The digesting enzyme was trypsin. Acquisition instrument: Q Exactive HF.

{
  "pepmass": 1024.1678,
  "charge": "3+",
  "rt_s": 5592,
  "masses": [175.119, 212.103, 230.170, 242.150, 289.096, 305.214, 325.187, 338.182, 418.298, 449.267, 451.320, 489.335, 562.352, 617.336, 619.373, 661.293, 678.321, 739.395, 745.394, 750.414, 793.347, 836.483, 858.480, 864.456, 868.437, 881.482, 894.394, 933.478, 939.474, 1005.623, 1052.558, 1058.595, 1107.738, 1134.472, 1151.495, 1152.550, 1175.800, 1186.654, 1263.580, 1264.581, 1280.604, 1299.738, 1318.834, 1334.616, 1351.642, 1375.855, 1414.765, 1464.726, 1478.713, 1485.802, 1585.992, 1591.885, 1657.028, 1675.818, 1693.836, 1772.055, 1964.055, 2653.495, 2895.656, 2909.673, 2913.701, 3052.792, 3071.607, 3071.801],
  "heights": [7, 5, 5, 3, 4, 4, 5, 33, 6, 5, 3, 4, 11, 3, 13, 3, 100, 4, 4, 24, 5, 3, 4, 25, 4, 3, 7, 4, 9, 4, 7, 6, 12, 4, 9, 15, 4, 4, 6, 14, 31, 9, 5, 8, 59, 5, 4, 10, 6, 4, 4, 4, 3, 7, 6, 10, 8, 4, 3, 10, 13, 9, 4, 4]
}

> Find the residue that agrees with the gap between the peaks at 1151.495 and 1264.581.
The observed gap, 113.086, agrees with the residue mass of leucine or isoleucine (L/I), 113.084.

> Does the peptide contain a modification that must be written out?
Yes, the peptide is modified: a TMTpro tag on the N-terminus and carbamidomethylation on C7.

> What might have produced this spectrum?
[TMTpro]-GSLGMNC[Carbamidomethyl]QQALQTLIQETDPGADYR
Estimated probability: 99%
Other contenders: none in contention

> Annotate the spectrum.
{"y1": 175.119, "y2": 338.182, "y6": 678.321, "y7": 793.347, "y8": 894.394, "y10": 1151.495, "y11": 1264.581, "y13": 1478.713, "b2": 449.267, "b3": 562.352, "b4": 619.373, "b5": 750.414, "b6": 864.456, "b8": 1152.550, "b9": 1280.604, "b10": 1351.642, "b11": 1464.726, "b13": 1693.836, "y6-NH3": 661.293, "y10-NH3": 1134.472, "b9-NH3": 1263.580, "b10-NH3": 1334.616, "b13-H2O": 1675.818, "int LQ": 242.150, "int C[Carbamidomethyl]Q": 289.096, "whole tag": 305.214}